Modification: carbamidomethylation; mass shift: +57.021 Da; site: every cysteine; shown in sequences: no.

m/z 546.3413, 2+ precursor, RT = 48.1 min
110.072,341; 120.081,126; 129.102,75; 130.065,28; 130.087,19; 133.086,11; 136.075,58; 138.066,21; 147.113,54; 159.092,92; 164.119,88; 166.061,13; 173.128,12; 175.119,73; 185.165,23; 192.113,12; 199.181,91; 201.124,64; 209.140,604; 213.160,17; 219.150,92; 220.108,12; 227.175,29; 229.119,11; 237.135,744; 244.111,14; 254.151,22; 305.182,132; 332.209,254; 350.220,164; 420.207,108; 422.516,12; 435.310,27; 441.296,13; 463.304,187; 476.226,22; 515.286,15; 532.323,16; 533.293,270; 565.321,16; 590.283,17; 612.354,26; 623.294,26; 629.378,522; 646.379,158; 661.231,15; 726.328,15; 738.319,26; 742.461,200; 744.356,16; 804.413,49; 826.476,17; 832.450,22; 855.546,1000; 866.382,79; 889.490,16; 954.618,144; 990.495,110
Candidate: HVLLPPFLR (0.99)
PTMs: none
Precursor mass error: +2.7 ppm
From protein: Cytochrome P450 2U1 (CYP2U1, Q7Z449)
Residues: 74-82
Organism: Homo sapiens
Order taken from the database: P6-L8
Labelled peaks:
110.072 → imm H
120.081 → imm F
175.119 → y1
185.165 → internal VL-28
199.181 → internal LL-28
209.140 → a2
213.160 → internal VL
227.175 → internal LL
237.135 → b2
332.209 → b3-18
350.220 → b3
435.310 → a4
463.304 → b4
532.323 → y4
612.354 → y5-17
629.378 → y5
742.461 → y6
855.546 → y7
954.618 → y8

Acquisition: Biological source: Homo sapiens. The spectra were recorded with HCD fragmentation.